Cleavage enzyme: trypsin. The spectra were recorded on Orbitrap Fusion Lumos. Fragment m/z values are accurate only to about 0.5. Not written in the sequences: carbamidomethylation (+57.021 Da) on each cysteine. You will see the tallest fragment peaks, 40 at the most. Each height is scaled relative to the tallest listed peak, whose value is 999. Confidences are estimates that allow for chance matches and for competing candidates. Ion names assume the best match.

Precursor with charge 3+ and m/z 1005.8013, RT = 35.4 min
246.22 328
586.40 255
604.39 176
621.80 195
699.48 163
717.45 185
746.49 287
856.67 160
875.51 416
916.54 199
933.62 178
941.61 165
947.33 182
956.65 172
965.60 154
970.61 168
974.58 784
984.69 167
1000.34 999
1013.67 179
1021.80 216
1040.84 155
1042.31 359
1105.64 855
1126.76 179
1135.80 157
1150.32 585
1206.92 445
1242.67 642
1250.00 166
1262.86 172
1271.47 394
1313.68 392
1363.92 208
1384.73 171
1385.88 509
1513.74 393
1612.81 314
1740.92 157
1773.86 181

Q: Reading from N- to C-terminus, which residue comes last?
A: Arginine (R).

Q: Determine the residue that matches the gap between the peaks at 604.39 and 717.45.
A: The residue matching the gap of 113.06 is leucine or isoleucine (L/I), residue mass 113.08.

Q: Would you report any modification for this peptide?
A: No, none.

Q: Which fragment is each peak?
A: 246.22 -> y2 +AR; 746.49 -> y7; 875.51 -> y8 +E; 974.58 -> y9 +V; 1105.64 -> y10 +M; 1242.67 -> y11 +H; 621.80 -> y11^2+; 1313.68 -> y12 +A; 1384.73 -> y13 +A; 1513.74 -> y14 +E; 1612.81 -> y15 +V; 856.67 -> y16^2+ +V; 1013.67 -> y19^2+ +KAD; 1042.31 -> y20^2+ +G; 1150.32 -> y22^2+ +SE; 1206.92 -> y23^2+ +I; 1271.47 -> y24^2+ +E; 1363.92 -> y26^2+ +GK; 604.39 -> b5; 717.45 -> b6 +I; 933.62 -> b8 +SE; 1773.86 -> b17; 1021.80 -> b19^2+ +HM; 1135.80 -> b21^2+ +VE; 1385.88 -> b26^2+; 699.48 -> b6-18; 916.54 -> b8-17; 1126.76 -> b21-18^2+

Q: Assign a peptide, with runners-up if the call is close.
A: ECGKEISEGKADVVEAAHMVEWAAGDAR
Certainty: confident, 99%

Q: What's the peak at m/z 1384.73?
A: The ion y13 accounts for m/z 1384.73: the last 13 residues (AAHMVEWAAGDAR), charge 1+.

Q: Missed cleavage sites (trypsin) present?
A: Number missed: 2, directly after K4 and K10.

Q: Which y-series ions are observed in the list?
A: y2, y7, y8, y9, y10, y11, y12, y13, y14, y15, y16, y19, y20, y22, y23, y24 and y26.

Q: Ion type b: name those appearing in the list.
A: b5, b6, b8, b17, b19, b21 and b26.